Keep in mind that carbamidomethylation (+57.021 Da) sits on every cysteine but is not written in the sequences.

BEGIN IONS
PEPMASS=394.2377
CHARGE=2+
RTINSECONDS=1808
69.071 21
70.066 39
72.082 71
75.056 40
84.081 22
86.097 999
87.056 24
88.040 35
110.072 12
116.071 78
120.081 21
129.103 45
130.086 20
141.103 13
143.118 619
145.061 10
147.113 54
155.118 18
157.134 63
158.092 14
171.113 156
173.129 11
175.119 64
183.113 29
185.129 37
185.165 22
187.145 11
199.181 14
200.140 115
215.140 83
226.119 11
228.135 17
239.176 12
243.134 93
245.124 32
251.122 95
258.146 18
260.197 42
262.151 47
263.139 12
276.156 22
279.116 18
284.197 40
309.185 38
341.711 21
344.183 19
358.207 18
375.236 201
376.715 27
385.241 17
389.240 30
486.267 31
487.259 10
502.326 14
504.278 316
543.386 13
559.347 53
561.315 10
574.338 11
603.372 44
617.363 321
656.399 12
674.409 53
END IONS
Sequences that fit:
#1 LGIEISR (confidence 55%)
#2 GIIELSR (confidence 40%)
Neutral mass: 786.461 Da
Fragment annotation, assuming the first:
* 175.119 = y1
* 262.151 = y2
* 375.236 = y3
* 504.278 = y4
* 617.363 = y5
* 309.185 = y5^2+
* 171.113 = b2
* 284.197 = b3
* 158.092 = y1-NH3
* 245.124 = y2-NH3
* 358.207 = y3-NH3
* 486.267 = y4-H2O
* 143.118 = a2
* 215.140 = int IE-CO
* 243.134 = int IE
* 86.097 = immonium L/I
Likely co-fragmented peptide: IATLELK (2+, m/z 394.25): y1 147.113, b2 185.129, y2 260.197, y3 389.240, y4 502.326, y5 603.372, y6 674.409

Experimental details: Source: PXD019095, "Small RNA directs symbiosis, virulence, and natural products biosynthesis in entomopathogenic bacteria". The biological source of the sample is Photorhabdus laumondii. Proteins were cut into peptides with trypsin. Measurements were performed with Q Exactive as the instrument.